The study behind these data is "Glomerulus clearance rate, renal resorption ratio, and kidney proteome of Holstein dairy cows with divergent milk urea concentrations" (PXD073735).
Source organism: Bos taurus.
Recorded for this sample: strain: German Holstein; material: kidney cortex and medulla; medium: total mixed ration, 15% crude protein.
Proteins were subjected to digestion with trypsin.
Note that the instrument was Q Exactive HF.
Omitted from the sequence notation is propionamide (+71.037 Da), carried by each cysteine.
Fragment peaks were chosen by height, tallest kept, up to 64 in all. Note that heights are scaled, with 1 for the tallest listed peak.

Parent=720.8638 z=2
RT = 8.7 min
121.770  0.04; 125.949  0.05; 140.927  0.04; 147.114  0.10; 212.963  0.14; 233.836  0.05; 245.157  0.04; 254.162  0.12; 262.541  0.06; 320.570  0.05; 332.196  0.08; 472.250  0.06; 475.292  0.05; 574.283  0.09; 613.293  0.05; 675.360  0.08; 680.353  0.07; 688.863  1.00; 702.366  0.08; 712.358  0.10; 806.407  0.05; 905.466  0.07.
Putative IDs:
#1 PRHQGVMVGM[Oxidation]GQK, high
#2 PRHQGVM[Oxidation]VGMGQK, very low
Positional isomers that this scan does not fully resolve.
PTMs: oxidation on M10 | Share of listed intensity explained: 67% | Bonds covered: 6 of 12 | Precursor neutral mass: 1439.713 Da | Order taken from the database: P1-R2, H3-V6, G9-M10, G11-Q12
Peak labels (top candidate):
ion	m/z
y1	147.114
b2	254.162
y3	332.196
y5-CH4SO	472.250
b6	675.360
p-CH4SO²⁺	688.863
p-NH3²⁺	712.358
b7	806.407
b8	905.466